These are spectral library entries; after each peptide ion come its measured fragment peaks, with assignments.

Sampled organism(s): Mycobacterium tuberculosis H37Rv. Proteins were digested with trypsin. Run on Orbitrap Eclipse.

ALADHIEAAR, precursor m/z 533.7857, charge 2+
110.07 : 0.21 [imm(H)]
129.10 : 0.18
136.08 : 0.72
157.13 : 0.99 [a2]
175.12 : 0.59 [y1]
181.66 : 0.16
185.13 : 0.43 [b2]
187.14 : 0.44
221.09 : 0.40
256.17 : 0.14 [b3]
317.19 : 0.26 [y3]
324.13 : 0.19 [int(ADH)]
348.69 : 0.64 [y6++]
406.21 : 0.22 [y7++]
407.19 : 0.93
425.21 : 0.22
432.26 : 0.17
432.72 : 0.21 [y8-H2O++]
441.73 : 0.53 [y8++]
446.24 : 0.59 [y4]
498.27 : 0.27 [y9++]
505.25 : 0.26
506.23 : 0.98
508.25 : 0.16 [b5]
517.27 : 0.47
559.32 : 0.77 [y5]
616.34 : 0.41
641.30 : 0.35
696.38 : 0.70 [y6]
712.34 : 0.61
720.41 : 0.21
776.37 : 0.66
782.33 : 0.16
811.41 : 0.46 [y7]
847.41 : 0.42
853.37 : 0.51
866.41 : 0.25
882.44 : 0.87 [y8]
904.43 : 1.00
963.50 : 0.35
Confidence: confident, 99%